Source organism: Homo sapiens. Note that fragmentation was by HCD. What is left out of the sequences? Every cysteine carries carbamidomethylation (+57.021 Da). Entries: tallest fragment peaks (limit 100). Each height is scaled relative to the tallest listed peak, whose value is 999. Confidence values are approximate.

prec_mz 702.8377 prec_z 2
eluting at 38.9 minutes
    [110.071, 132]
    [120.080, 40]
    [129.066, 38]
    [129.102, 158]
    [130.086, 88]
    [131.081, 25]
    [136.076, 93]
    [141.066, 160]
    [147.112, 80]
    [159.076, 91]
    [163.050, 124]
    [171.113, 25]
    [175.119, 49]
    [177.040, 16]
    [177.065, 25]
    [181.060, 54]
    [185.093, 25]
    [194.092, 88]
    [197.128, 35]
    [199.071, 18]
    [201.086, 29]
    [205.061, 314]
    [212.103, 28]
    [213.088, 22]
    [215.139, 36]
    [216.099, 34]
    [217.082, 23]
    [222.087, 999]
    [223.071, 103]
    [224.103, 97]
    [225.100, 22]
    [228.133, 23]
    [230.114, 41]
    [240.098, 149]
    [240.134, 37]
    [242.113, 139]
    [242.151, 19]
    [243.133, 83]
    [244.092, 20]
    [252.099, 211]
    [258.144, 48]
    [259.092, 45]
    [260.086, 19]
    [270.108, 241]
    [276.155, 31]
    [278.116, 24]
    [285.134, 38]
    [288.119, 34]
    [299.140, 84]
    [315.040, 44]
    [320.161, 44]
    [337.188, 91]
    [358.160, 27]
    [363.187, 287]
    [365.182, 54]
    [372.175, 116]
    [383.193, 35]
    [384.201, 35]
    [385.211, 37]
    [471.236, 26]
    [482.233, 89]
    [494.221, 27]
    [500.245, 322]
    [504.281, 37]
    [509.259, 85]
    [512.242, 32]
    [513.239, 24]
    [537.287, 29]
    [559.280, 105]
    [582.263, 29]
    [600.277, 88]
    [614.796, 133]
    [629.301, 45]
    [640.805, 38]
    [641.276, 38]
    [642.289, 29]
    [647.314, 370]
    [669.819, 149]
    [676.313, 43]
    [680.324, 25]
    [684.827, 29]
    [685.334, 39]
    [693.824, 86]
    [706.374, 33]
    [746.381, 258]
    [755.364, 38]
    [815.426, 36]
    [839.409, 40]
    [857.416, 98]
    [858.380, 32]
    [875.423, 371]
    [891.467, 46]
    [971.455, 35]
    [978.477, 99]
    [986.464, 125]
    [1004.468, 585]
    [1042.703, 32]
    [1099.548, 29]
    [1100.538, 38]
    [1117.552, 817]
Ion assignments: 1117.552 is y(9), 1004.468 is y(8), 875.423 is y(7), 647.314 is y(5), 500.245 is y(4), 363.187 is y(3), 746.381 is y(6), 270.108 is b(3)-H2O, 141.066 is b(2)-H2O, 129.102 is y(1)-H2O, 614.796 is y(10)-H2O 2+, 110.071 is immonium H, 986.464 is y(8)-H2O, 372.175 is int. Q(deam)LE, 559.280 is y(9) 2+, 857.416 is y(7)-H2O, 159.076 is b(2), 482.233 is y(4)-H2O, 130.086 is y(1)-NH3, 693.824 is precursor-H2O 2+, 243.133 is int. Q(deam)L, 147.112 is y(1), 365.182 is y(6)-NH3 2+, 258.144 is y(2)-H2O, 629.301 is y(5)-H2O, 259.092 is int. EE, 120.080 is immonium F, 285.134 is int. FH, 641.276 is b(6)-H2O, 215.139 is int. Q(deam)L-CO, 383.193 is b(4)-H2O, 384.201 is int. VFH, 288.119 is b(3), 276.155 is y(2), 1099.548 is y(9)-H2O, 358.160 is int. EEV, 494.221 is y(8)-NH3 2+, 471.236 is int. VFHS, 131.081 is a(2), 217.082 is int. SQ(deam), 225.100 is int. HS, 199.071 is int. SQ(deam)-H2O
Peptide matches:
1. ASQ(deam)LEEVFHSEK - very strong, 99%
Modified residues: deamidation on Q3; Formula: C61H93N15O23; Theoretical neutral mass: 1403.6569 Da; Precursor error: +2.8 ppm; From protein: Serpin B13 (SERPINB13, Q9UIV8); Position in protein: 50-61; Measured neutral mass: 1403.661 Da